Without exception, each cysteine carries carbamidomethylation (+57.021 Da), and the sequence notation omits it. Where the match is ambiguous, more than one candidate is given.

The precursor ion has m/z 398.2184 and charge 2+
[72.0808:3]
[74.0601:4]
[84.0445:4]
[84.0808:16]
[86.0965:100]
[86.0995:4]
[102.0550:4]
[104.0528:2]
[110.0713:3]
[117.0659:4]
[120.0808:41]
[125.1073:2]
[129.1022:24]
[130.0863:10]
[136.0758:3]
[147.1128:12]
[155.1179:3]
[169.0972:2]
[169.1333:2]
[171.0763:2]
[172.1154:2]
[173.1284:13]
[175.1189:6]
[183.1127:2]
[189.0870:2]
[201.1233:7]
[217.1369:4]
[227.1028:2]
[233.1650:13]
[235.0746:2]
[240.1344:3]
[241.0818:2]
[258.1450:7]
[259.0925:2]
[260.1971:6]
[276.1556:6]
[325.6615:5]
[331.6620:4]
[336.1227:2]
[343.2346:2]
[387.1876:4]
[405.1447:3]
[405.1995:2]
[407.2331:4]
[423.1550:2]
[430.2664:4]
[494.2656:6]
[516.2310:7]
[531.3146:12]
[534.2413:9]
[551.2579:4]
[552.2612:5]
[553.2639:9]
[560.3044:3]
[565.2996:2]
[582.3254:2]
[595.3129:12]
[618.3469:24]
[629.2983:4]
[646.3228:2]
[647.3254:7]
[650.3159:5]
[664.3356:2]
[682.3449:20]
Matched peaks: 147.1128 is y1 | 260.1971 is y2 | 407.2331 is y3 | 494.2656 is y4 | 595.3129 is y5 | 682.3449 is y6 | 201.1233 is b2 | 129.1022 is y1-H2O | 130.0863 is y1-NH3 | 343.2346 is y3-CH4SO | 430.2664 is y4-CH4SO | 531.3146 is y5-CH4SO | 618.3469 is y6-CH4SO | 664.3356 is y6-H2O | 183.1127 is b2-H2O | 173.1284 is a2 | 171.0763 is internal ST-H2O | 189.0870 is internal ST | 235.0746 is internal SM[+15.9949] | 336.1227 is internal TSM[+15.9949] | 423.1550 is internal STSM[+15.9949] | 74.0601 is imm T | 84.0808 is imm K-NH3 | 86.0965 is imm L/I | 104.0528 is imm M
Call: LSTSM[+15.9949]LK [99%]
PTMs: oxidation on M5 | Chemical formula: C33H62N8O12S | Precursor mass error: +1.8 ppm | Share of listed intensity explained: 60% | Backbone bonds with an ion: 6 of 6 | Measured neutral mass: 794.422 Da

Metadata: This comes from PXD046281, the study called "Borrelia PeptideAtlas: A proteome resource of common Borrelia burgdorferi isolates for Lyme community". Material from Borreliella burgdorferi was analysed. Sample conditions: run type: fraction series; strain: B31-5A4; extract: total proteome, high pH reversed-phase fractionation; fraction: fraction 5.